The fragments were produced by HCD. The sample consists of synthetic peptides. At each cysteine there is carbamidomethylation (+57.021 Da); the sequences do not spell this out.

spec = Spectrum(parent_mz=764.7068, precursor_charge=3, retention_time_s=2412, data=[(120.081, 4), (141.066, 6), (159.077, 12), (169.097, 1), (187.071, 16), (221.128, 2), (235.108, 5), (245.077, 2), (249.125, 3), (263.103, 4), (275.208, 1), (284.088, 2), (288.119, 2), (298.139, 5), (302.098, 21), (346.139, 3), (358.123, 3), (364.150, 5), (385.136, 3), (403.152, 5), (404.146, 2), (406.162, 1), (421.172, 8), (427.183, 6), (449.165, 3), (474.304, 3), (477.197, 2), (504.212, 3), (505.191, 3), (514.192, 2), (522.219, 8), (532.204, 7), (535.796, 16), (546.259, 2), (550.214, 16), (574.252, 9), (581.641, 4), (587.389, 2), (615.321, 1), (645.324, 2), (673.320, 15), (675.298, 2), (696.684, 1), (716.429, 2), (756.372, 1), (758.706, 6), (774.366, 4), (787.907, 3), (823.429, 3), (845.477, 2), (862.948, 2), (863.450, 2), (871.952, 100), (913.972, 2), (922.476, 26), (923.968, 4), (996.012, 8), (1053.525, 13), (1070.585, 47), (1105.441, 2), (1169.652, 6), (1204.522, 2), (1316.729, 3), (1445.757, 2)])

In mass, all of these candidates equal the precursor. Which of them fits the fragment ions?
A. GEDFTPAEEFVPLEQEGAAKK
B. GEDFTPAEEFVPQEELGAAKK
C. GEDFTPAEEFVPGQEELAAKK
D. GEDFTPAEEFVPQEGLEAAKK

Pick B, GEDFTPAEEFVPQEELGAAKK.

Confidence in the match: 0.99
Explained peaks: 871.952 y16++, 1070.585 y10+, 922.476 y17++, 302.098 b3+, 187.071 b2+, 535.796 y10++, 550.214 b5+, 673.320 internal PAEEFV, 1053.525 y19++, 159.077 a2+, 574.252 internal PAEEF, 522.219 a5+, 421.172 a4+, 996.012 y18++, 532.204 b5-H2O+, 427.183 internal PAEE, 1169.652 y11+, 758.706 prec-H2O+++, 364.150 internal DFT, 235.108 internal DF-CO, 298.139 internal PAE, 263.103 internal DF, 120.081 F immonium, 1316.729 y12+, 449.165 b4+, 787.907 y14++, 823.429 y15++, 474.304 y5+, 249.125 internal FT, 346.139 internal DFT-H2O, 863.450 y16-H2O++ M+1, 845.477 y8+, 1445.757 y13+, 1204.522 b11-H2O+, 587.389 y6+, 862.948 y16-H2O++, 284.088 b3-H2O+, 245.077 internal ED, 716.429 y7+, 1105.441 b10-H2O+, 221.128 internal FT-CO, 477.197 internal AEEF, 275.208 y2+, 406.162 internal EEF, 169.097 internal PA